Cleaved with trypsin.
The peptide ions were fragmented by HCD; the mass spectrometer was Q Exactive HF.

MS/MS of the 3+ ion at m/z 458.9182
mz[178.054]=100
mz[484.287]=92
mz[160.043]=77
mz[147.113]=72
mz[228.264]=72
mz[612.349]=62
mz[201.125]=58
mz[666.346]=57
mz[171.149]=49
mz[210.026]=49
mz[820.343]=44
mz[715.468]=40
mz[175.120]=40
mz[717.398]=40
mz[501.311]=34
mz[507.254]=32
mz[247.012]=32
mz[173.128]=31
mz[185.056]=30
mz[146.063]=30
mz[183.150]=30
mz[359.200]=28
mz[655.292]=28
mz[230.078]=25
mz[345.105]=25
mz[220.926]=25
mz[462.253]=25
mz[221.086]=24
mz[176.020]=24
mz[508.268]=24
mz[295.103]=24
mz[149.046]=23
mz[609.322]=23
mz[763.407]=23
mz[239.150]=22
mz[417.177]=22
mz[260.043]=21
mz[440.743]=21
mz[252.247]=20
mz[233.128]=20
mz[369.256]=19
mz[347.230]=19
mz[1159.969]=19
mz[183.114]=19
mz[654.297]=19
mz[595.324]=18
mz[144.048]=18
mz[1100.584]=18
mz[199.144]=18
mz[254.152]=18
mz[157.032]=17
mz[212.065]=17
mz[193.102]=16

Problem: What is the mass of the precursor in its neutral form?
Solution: Evaluating 3 × (m/z − 1.00728) gives 1373.733 Da.

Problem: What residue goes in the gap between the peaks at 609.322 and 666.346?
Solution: The residue matching the gap of 57.024 is glycine (G), residue mass 57.021.

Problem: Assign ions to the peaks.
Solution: y1 = 147.113; y3 = 347.230; y4 = 462.253; y5 = 609.322; y6 = 666.346; y7 = 763.407; b3 = 369.256; b4 = 484.287; b5 = 612.349; b2-NH3 = 239.150; b5-NH3 = 595.324; PGFD internal = 417.177

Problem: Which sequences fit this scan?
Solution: VRLDQPGFDSLK - 0.99

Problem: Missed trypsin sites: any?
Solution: 1 missed, following R2.

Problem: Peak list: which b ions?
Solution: b3, b4 and b5.

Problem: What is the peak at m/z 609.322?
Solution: The peak at m/z 609.322 is assigned to y5, which represents the last 5 residues (FDSLK), charge 1+.